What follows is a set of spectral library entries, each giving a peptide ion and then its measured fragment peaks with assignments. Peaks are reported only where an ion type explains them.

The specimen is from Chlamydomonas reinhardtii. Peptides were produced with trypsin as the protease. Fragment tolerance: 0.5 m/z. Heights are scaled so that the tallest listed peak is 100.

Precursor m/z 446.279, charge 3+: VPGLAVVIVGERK
413.47	100	y12^3+
440.11	9	parent-H2O^3+
486.03	2	y9^2+
489.26	2	y4
542.66	2	y10^2+
571.07	29	y11^2+
619.63	45	y12^2+
Match confidence: 99%

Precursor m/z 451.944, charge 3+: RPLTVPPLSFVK
275.30	9	b5-H2O^2+
284.32	4	b5^2+
332.80	9	b6^2+
394.39	100	y7^2+
468.32	4	b4
567.40	47	b5
568.47	17	b5 isotope
690.47	8	y6
691.45	4	y6 isotope
787.47	11	y7
788.57	5	y7 isotope
Match confidence: 99%

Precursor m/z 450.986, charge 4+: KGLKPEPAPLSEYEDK
262.18	5	y2
373.74	15	b11^3+
385.96	17	y6^2+
391.23	4	y3
411.25	31	b8^2+
442.45	100	y7^2+
459.98	15	b9^2+
516.37	32	b10^2+
551.05	14	b11-H2O^2+
554.29	23	y4
555.38	8	y4 isotope
635.42	8	b6-H2O
683.33	7	y5
684.34	3	y5 isotope
770.39	9	y6
771.36	5	y6 isotope
Match confidence: 99%

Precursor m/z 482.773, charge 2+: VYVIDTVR
235.10	34	a2
263.17	47	b2
362.20	25	b3
363.18	5	b3 isotope
375.22	5	y3
447.27	9	a4
490.24	18	y4
491.28	3	y4 isotope
590.33	4	b5
603.39	45	y5
604.36	13	y5 isotope
702.43	100	y6
703.42	39	y6 isotope
865.56	3	y7
Match confidence: 99%